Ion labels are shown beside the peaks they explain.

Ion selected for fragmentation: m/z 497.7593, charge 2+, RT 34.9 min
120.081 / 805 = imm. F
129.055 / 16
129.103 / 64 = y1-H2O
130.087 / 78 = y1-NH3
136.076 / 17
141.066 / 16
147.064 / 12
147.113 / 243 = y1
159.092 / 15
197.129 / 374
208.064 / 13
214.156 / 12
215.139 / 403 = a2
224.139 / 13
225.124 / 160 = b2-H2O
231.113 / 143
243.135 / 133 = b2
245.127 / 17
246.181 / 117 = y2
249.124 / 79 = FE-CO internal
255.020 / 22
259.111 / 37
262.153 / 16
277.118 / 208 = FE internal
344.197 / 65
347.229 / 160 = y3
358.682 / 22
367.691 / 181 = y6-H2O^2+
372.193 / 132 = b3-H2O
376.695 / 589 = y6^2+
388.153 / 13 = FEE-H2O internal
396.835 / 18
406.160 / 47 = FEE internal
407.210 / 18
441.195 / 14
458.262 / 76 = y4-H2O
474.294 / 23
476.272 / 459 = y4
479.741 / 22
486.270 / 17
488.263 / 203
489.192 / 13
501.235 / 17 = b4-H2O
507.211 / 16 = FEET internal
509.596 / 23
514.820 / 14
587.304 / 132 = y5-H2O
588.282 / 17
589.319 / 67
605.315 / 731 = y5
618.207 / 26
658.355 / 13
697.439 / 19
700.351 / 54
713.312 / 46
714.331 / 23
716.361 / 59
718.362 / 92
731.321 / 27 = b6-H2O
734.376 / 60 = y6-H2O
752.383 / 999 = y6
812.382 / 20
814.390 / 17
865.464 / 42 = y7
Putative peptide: Q(deam)LFEETVK
Reliability: high
PTMs: deamidation on Q1
Monoisotopic mass: 993.5019 Da
Bonds covered: 7 of 7
Protein match: Golgin subfamily A member 7B (GOLGA7B, Q2TAP0)
Organism: Homo sapiens
Measured neutral mass: 993.504 Da

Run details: The sample analysed here came from Homo sapiens. The enzyme used for digestion was trypsin. Dissociation method: HCD.